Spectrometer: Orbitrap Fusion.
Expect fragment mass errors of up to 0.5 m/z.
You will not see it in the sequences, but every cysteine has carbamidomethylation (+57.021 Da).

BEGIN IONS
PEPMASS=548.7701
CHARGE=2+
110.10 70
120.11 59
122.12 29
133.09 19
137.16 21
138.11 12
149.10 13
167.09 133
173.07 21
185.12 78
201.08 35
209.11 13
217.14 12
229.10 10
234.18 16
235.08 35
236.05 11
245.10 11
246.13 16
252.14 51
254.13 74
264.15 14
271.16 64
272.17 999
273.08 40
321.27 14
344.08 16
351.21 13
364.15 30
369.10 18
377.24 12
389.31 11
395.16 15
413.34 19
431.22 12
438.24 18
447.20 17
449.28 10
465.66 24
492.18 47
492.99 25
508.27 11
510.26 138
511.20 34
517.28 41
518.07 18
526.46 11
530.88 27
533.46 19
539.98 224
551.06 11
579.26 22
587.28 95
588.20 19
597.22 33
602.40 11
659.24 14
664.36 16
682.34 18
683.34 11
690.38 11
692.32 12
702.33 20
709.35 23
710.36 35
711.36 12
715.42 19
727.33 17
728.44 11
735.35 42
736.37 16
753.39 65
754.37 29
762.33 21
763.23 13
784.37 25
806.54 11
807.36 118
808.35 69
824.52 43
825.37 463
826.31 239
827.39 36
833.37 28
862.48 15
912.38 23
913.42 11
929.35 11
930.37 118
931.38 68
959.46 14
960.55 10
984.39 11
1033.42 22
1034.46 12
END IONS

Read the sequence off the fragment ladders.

A neutral mass of 1095.526 Da follows from the precursor at m/z 548.7701 with charge 2+.

y ladder (C-terminus first), start = water + proton (19.018):
y? 185.12: +166.10 = an open gap
y? 272.17: +87.05 = S
y? 587.28: +315.11 = maybe E + W; order not shown
y? 702.33: +115.05 = D
y? 833.37: +131.04 = M
y? 930.37: +97.00 = P
Going from the last y ion to the whole peptide (MH+): 166.16 = an open gap

b ladder, read from the N-terminal end, beginning with a proton (1.007):
b? 510.26: +509.25 = an open gap
b? 597.22: +86.96 = S
b? 710.36: +113.14 = L/I
b? 825.37: +115.01 = D
Gap between the last b ion and the whole peptide (MH+, less water): 253.15 = maybe P + R; order not shown

What the steps support is <gap 166.16>PMDSLDS<gap 166.10>; they leave the rest open. Any L could be I.

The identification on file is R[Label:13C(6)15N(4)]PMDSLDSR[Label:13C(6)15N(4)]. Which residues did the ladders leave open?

The gap of 166.16 is R[Label:13C(6)15N(4)], calculated 166.109.
The gap of 166.10 is R[Label:13C(6)15N(4)], calculated 166.109.
Whole peptide: calculated 1095.525 Da, measured 1095.526.

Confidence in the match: 0.99
Annotation:
167.09  y1-H2O
185.12  y1
254.13  y2-H2O
272.17  y2
465.66  y8^2
492.18  b4-H2O
510.26  b4
511.20  b4 M+1
539.98  precursor-H2O^2
579.26  b5-H2O
587.28  y5
588.20  y5 M+1
597.22  b5
702.33  y6
710.36  b6
711.36  b6 M+1
807.36  b7-H2O
825.37  b7
826.31  b7 M+1
833.37  y7
930.37  y8
931.38  y8 M+1